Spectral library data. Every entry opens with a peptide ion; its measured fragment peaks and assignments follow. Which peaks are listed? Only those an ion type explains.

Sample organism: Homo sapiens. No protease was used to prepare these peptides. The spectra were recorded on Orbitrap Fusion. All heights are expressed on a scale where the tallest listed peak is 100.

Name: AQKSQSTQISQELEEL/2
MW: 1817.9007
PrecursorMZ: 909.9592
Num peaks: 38
132.10 21 y1
183.08 9 b2-NH3
200.10 20 b2
216.10 26 internal SQ
241.08 15 internal EE-H2O
243.13 74 y2-H2O
258.11 9 internal QE
259.09 21 internal EE
261.14 13 y2
345.14 33 internal SQE
371.19 7 internal QEL
372.18 36 y3-H2O
390.19 8 y3
415.23 8 b4
430.23 13 internal STQI
458.22 28 internal ISQE
543.29 25 b5
594.30 9 b11^2
630.32 14 b6
713.36 8 b7-H2O
715.37 9 b13^2
731.37 13 b7
829.39 8 y7-H2O
841.42 11 b8-H2O
842.41 9 b8-NH3
859.43 37 b8
944.52 14 a9
954.50 17 b9-H2O
955.49 15 b9-NH3
972.51 90 b9
1041.53 9 b10-H2O
1059.54 22 b10
1169.59 11 b11-H2O
1187.60 25 b11
1298.64 7 b12-H2O
1316.64 100 b12
1411.71 12 b13-H2O
1429.73 21 b13
Chance of being right: 99%

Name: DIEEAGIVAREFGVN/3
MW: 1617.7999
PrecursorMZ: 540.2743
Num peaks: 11
120.08 4 immonium F
133.06 100 y1
201.12 58 a2
229.12 25 b2
358.16 13 b3
487.21 9 b4
615.26 12 b6
792.40 26 y7
874.45 11 y8-NH3
891.47 29 y8
1387.68 63 b13
Chance of being right: 99%

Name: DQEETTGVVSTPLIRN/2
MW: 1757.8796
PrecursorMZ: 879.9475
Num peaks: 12
133.06 4 y1
244.09 22 b2
289.16 5 y2
373.14 5 b3
612.38 28 y5
713.43 12 y6
800.46 55 y7
899.53 100 y8
998.59 13 y9
1055.62 72 y10
1156.67 49 y11
1257.71 23 y12
Chance of being right: 99%